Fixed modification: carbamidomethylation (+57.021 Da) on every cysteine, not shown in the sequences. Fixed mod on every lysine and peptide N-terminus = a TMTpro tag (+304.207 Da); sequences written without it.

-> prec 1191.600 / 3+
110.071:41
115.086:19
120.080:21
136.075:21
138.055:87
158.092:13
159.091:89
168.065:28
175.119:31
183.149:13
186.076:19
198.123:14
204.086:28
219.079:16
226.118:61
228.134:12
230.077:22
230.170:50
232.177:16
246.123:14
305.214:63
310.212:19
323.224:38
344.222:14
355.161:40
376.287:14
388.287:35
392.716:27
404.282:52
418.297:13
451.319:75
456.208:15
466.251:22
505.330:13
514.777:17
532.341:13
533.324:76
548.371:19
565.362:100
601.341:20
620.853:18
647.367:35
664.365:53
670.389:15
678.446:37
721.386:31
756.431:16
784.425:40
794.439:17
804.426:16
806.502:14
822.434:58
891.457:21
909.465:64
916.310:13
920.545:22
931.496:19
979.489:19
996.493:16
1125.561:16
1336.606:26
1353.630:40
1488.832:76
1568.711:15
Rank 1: VEMGTSSQNDVDMSWIPQETLNQINK [confident, 99%]
Explained intensity: 58%
Identified fragments: immonium W (159.091) | internal PQ-CO (198.123) | internal MS (219.079) | internal PQ (226.118) | internal LN (228.134) | internal ND (230.077) | whole tag (305.214) | internal PQE (355.161) | a1 (376.287) | b1 (404.282) | y1 (451.319) | internal PQET (456.208) | a2 (505.330) | b2 (533.324) | y2 (565.362) | b3 (664.365) | y3 (678.446) | b4 (721.386) | a5 (794.439) | b5-H2O (804.426) | y4 (806.502) | b5 (822.434) | b6-H2O (891.457) | b6 (909.465) | y5 (920.545) | b7 (996.493) | b10-NH3 (1336.606) | b10 (1353.630) | y10 (1488.832)

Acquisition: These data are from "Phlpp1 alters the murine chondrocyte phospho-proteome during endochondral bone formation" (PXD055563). The biological material was derived from Mus musculus. Experimental condition: material: chondrocytes; extract: total protein (unenriched); fraction: 01. The sample was digested using trypsin. The spectra were recorded on Orbitrap Fusion Lumos.